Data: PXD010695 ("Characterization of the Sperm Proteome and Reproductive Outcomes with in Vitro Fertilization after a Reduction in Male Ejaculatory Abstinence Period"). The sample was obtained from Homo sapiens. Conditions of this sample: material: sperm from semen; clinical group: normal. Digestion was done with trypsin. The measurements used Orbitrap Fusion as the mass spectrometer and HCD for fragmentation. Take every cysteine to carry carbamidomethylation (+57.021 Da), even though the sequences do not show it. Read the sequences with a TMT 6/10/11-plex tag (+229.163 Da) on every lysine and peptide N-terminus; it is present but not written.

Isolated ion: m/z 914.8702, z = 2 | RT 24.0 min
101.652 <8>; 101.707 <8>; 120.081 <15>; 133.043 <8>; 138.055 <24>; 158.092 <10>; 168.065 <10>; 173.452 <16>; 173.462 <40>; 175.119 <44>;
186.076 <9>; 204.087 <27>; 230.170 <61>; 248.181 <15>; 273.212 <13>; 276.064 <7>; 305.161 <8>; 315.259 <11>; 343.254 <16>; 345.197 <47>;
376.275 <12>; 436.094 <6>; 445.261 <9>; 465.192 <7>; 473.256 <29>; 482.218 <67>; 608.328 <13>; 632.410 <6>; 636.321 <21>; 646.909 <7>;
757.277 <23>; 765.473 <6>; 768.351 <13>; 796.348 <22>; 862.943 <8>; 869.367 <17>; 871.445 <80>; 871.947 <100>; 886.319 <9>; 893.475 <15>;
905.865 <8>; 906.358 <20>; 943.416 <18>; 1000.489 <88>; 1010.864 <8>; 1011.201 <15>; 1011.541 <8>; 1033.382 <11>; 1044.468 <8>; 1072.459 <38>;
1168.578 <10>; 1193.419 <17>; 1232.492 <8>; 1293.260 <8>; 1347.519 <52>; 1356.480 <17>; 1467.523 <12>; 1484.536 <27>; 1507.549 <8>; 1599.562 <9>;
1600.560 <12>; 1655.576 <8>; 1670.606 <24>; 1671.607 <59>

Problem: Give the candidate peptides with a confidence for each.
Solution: DQYCFECDCFR [99%]

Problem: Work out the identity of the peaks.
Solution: 120.081: imm F | 133.043: imm C(cam) | 158.092: y1-NH3 | 175.119: y1 | 230.170: cleaved tag | 276.064: internal CD | 305.161: y2-NH3 | 345.197: b1 | 436.094: internal CDC | 445.261: a2 | 465.192: y3-NH3 | 473.256: b2 | 482.218: y3 | 608.328: a3 | 636.321: b3 | 757.277: y5 | 768.351: a4 | 796.348: b4 | 886.319: y6 | 905.865: p-H2O²⁺ | 906.358: p-NH3²⁺ | 943.416: b5 | 1033.382: y7 | 1044.468: a6 | 1072.459: b6 | 1193.419: y8 | 1232.492: b7 | 1347.519: b8 | 1356.480: y9 | 1467.523: y10-NH3 | 1484.536: y10 | 1507.549: b9